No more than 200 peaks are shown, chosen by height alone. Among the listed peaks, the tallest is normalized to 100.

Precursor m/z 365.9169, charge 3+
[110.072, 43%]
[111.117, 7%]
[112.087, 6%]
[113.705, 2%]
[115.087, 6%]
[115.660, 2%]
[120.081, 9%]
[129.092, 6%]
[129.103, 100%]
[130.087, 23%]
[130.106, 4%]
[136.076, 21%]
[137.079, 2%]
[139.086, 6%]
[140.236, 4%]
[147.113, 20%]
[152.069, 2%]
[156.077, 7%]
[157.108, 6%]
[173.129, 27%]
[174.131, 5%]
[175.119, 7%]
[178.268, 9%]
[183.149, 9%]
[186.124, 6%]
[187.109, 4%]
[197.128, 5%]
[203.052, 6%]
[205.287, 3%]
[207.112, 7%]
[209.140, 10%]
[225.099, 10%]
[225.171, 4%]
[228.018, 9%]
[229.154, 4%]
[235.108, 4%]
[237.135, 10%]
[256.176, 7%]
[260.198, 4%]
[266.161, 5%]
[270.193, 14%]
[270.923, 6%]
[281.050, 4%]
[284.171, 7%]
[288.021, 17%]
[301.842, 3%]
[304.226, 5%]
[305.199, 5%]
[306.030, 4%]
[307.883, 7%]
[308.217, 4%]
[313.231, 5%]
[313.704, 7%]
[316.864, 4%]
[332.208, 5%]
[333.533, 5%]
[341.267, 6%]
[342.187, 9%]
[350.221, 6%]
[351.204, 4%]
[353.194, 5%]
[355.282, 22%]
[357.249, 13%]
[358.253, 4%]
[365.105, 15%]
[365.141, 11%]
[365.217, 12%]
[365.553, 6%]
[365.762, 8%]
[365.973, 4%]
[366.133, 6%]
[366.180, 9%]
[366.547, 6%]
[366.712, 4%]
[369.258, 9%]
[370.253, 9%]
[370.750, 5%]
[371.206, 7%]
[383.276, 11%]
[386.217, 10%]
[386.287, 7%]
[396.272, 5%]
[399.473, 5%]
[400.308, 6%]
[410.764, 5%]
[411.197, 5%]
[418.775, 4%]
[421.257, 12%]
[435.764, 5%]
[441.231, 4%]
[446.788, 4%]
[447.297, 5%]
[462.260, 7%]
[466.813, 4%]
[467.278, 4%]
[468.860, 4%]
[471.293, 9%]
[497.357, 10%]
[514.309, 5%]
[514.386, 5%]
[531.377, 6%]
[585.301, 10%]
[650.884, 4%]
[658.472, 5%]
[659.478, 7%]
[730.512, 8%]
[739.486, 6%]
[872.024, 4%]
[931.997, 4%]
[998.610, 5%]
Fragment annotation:
147.113  y1
260.198  y2
357.249  y3
471.293  y4
256.176  b2
369.258  b3
497.357  b4
313.231  b5²⁺
739.486  b6
370.253  b6²⁺
418.775  b7²⁺
129.103  y1-H2O
130.087  y1-NH3
120.081  b2-NH3²⁺
304.226  b5-H2O²⁺
466.813  b8-NH3²⁺
341.267  a3
112.087  R-NH3 immonium
130.106  y1-H2O+i
358.253  y3+i
Proposed sequence: RVLKKNPLK (confident, 99%)
Formula: C50H94N16O11 | Cleavages seen: 7 of 8 | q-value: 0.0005 | Taxon: Homo sapiens | Observed mass: 1094.729 Da

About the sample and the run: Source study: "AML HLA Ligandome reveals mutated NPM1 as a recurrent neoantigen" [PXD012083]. Sample source (organism): Homo sapiens. The analysis was done without digesting the sample with a protease. Frag. method: HCD.